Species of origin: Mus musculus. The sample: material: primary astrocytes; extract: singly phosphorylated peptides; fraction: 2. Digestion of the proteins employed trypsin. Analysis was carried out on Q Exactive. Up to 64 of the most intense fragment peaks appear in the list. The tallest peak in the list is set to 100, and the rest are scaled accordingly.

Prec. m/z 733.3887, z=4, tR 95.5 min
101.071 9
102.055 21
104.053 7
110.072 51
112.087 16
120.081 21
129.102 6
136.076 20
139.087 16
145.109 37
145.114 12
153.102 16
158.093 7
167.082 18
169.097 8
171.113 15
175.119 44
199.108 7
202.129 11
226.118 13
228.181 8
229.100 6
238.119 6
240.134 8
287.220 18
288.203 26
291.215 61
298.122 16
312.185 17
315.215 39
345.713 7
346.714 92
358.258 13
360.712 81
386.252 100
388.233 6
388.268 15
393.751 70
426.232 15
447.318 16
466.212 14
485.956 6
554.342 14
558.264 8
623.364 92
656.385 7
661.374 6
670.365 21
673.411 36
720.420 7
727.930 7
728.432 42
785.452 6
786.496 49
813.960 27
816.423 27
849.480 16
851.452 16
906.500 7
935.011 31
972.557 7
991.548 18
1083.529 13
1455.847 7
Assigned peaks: 291.215 y1 +K[iTRAQ4plex]; 447.318 y2 +R; 673.411 y4 +PE; 786.496 y5 +I; 393.751 y5^2; 972.557 y7 +AD; 1455.847 y10 +PNK[iTRAQ4plex]; 728.432 y10^2; 485.956 y10^3; 785.452 y11^2 +N; 813.960 y12^2 +G; 849.480 y13^2 +A; 906.500 y14^2 +N; 935.011 y15^2 +G; 991.548 y16^2 +L; 661.374 y16^3; 202.129 b1 +[iTRAQ4plex]-G; 315.215 b2 +I; 386.252 b3 +A; 554.342 b5 +PA; 656.385 y4-17; 623.364 b6-98; 720.420 b7-98; 851.452 b8-98; 287.220 a2; 358.258 a3; 169.097 AP internal; 171.113 LG internal; 229.100 PM internal; 240.134 APA internal; 670.365 PNK[iTRAQ4plex]AD internal; 102.055 imm. E; 104.053 imm. M; 112.087 imm. R-17; 145.109 cleaved tag
Hits:
- [iTRAQ4plex]-GIAPAS[Phospho]PMLGNAGNPNK[iTRAQ4plex]ADIPERK[iTRAQ4plex] (99%)
Modifications: an iTRAQ 4-plex tag on the N-terminus, phosphorylation on S6, an iTRAQ 4-plex tag on K17 and an iTRAQ 4-plex tag on K24 | Theoretical neutral mass: 2929.5210 Da | Error: +1.6 ppm | Backbone bonds with an ion: 16 of 23 | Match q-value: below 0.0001 | From protein: MAP/microtubule affinity-regulating kinase 3 (Mark3, Q03141) | Protein positions: 464-487 | Taxon: Mus musculus | Observed mass: 2929.526 Da | Stretches of unproven order: P4-A5, S6-M8, P15-K17, A18-D19, P21-E22